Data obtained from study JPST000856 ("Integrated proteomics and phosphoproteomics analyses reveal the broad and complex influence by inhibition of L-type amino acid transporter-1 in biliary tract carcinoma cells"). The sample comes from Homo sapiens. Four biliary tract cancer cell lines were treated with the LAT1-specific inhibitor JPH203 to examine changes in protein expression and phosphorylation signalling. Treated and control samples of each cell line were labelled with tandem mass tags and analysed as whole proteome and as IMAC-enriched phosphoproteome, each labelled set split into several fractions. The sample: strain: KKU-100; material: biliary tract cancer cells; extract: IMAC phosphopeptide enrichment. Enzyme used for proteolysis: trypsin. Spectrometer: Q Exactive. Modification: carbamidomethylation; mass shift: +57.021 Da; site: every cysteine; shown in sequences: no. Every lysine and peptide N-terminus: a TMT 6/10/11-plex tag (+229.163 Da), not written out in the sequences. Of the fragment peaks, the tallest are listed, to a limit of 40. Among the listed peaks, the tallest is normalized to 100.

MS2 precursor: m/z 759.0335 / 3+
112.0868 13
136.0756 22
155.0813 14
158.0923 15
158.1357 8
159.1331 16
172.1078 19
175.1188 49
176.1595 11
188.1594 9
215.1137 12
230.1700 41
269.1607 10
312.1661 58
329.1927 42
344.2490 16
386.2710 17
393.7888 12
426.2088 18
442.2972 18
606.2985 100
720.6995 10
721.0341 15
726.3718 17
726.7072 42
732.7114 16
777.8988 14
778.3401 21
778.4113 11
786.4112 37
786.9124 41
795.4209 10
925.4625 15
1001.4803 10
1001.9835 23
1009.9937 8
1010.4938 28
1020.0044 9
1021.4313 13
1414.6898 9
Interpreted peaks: 175.12 (y1); 329.19 (y3); 606.30 (y5); 778.34 (y7); 1021.43 (y9); 386.27 (b1); 158.09 (y1-NH3); 215.11 (y2-NH3); 312.17 (y3-NH3); 426.21 (y4-NH3); 442.30 (b4-H3PO4²⁺); 786.41 (b11-H3PO4²⁺); 726.37 (parent-H3PO4³⁺); 155.08 (PG internal); 112.09 (imm. R-NH3); 136.08 (imm. Y); 230.17 (whole tag); 726.71 (parent-H3PO4³⁺ M+1); 786.91 (b11-H3PO4²⁺ M+1)
Peptide call: RKAS[+79.9663]GSENEGDYNPGR
Confidence: very likely, 95%
Chemical formula: C85[13C]8H150N27[15N]2O35P | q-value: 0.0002 | Protein: DNA topoisomerase 2-beta (TOP2B, Q02880) | Residues: 1547-1562 | Taxon: Homo sapiens